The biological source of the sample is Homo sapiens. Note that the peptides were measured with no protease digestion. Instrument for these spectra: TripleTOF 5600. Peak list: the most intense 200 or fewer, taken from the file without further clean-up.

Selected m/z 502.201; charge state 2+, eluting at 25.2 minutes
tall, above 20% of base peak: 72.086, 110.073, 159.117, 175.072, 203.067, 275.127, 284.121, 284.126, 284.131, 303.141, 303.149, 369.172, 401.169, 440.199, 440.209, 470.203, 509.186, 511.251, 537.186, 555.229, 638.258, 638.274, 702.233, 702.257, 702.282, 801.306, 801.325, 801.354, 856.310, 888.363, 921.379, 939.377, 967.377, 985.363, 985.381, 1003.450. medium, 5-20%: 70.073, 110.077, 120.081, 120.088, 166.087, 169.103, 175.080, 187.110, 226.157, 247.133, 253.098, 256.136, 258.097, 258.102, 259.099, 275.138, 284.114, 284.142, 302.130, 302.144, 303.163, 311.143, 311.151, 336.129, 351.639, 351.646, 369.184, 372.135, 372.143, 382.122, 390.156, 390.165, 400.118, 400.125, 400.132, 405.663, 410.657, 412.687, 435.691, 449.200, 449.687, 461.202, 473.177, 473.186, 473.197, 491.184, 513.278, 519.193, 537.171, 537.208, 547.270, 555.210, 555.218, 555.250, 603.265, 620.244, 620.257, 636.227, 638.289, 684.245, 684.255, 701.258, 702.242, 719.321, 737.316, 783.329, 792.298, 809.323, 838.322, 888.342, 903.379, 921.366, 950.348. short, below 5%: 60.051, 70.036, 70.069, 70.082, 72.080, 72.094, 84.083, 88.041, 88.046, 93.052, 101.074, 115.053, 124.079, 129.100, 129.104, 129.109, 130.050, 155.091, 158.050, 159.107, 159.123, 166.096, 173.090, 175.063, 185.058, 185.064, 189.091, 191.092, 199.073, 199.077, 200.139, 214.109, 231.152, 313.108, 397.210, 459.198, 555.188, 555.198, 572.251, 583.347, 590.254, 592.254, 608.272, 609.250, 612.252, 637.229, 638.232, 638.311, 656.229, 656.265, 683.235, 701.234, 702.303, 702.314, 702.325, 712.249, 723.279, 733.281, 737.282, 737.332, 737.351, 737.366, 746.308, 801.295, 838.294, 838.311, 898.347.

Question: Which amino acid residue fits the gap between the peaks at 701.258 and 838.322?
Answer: Gap 137.064: histidine (H), residue mass 137.059.

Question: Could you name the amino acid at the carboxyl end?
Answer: Phenylalanine, F.

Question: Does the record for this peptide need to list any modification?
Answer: Yes. Modification list: oxidation on M4.

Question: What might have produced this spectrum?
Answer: DSVM(ox)DHHF (0.99)

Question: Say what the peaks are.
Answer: 166.087: y1 | 303.149: y2 | 440.209: y3 | 555.229: y4 | 702.257: y5 | 351.639: y5++ | 801.325: y6 | 401.169: y6++ | 888.363: y7 | 203.067: b2 | 302.130: b3 | 701.258: b6 | 838.322: b7 | 638.274: y5-CH4SO | 684.255: y5-H2O | 783.329: y6-H2O | 369.172: y6-CH4SO++ | 435.691: y7-H2O++ | 185.058: b2-H2O | 284.126: b3-H2O | 683.235: b6-H2O | 410.657: b7-H2O++ | 88.041: a1 | 175.072: a2 | 470.203: precursor-CH4SO++ | 390.156: int DHH | 400.132: int M(ox)DH | 537.186: int M(ox)DHH | 72.080: imm V | 110.073: imm H | 120.081: imm F

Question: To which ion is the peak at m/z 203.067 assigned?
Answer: The signal at m/z 203.067 corresponds to b2, namely the first 2 residues (DS), charge 1+.

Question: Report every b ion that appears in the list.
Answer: b2, b3, b6 and b7.

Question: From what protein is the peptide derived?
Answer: SERPINE1 mRNA-binding protein 1 (SERBP1, Q8NC51), residues 337 to 344.